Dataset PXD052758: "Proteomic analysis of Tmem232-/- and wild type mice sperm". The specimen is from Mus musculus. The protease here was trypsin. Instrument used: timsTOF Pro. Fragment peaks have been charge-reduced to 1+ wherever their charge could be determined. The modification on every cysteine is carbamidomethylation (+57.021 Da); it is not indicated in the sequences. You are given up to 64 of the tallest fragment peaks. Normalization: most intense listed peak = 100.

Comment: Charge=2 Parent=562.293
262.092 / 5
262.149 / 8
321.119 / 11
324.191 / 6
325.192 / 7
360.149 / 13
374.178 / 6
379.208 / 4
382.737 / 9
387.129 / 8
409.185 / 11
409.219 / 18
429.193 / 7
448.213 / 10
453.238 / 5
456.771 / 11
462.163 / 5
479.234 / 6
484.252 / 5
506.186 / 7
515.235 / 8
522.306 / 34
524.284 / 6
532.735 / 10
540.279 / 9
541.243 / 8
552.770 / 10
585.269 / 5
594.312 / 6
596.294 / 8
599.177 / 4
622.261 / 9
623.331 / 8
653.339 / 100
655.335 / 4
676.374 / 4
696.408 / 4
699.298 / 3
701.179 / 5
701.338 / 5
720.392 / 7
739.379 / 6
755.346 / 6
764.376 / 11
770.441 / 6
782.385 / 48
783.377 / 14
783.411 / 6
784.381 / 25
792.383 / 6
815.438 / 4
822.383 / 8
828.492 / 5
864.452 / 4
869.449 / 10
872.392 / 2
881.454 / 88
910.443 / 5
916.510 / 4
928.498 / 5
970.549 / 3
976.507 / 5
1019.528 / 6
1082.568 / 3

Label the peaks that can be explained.
262.149 is y2, 324.191 is b3-H2O, 409.219 is y3, 453.238 is b4-H2O, 479.234 is internal-MLFS, 522.306 is y4, 653.339 is y5, 764.376 is y6-H2O, 782.385 is y6, 881.454 is y7

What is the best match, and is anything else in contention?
{"EIVEMLFSR": "99%"}

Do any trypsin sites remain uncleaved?
No.

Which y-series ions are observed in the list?
y2, y3, y4, y5, y6 and y7.